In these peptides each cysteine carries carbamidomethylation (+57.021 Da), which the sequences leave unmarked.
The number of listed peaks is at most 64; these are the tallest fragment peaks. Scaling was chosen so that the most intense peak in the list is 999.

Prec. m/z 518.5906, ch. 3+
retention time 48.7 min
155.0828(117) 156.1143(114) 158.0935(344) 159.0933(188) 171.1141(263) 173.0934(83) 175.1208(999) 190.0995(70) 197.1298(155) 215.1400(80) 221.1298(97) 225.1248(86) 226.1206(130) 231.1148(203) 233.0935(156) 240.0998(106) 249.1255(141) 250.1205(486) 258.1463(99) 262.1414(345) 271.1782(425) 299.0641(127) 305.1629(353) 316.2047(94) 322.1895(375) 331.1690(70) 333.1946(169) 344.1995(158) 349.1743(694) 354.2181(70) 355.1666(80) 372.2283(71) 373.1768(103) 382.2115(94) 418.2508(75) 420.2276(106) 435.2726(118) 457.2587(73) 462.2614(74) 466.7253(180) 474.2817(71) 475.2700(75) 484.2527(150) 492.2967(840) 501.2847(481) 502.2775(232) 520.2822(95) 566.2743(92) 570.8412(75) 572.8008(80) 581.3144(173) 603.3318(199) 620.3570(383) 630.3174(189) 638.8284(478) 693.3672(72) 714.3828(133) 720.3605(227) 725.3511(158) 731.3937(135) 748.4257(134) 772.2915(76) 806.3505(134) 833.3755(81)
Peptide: NYDREQQQGLFR (99%)
Modifications: none
Formula: C66H100N22O22
Calculated monoisotopic mass: 1552.7383 Da
Mass error: +7.5 ppm
Neutral mass: 1552.750 Da
Termini: one end was not made by the enzyme
Order not fixed by the main ion series: R4-Q6
Matched peaks:
y1-NH3	158.09
int. GL	171.11
y1	175.12
a2	250.12
y2-NH3	305.16
y2	322.19
y3-NH3	418.25
y3	435.27
y4-NH3	475.27
y4	492.30
y9-NH3^2+	572.80
y9^2+	581.31
y5-NH3	603.33
y5	620.36
y10-NH3^2+	630.32
y10^2+	638.83
y11^2+	720.36
y6-NH3	731.39
b6	806.35

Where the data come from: Organism: Bombyx mori. Experimental condition: material: whole animal; time: egg, freshly laid (white); stage: egg. The enzyme used for digestion was trypsin. Run on Orbitrap Exploris 480, fragmented with HCD.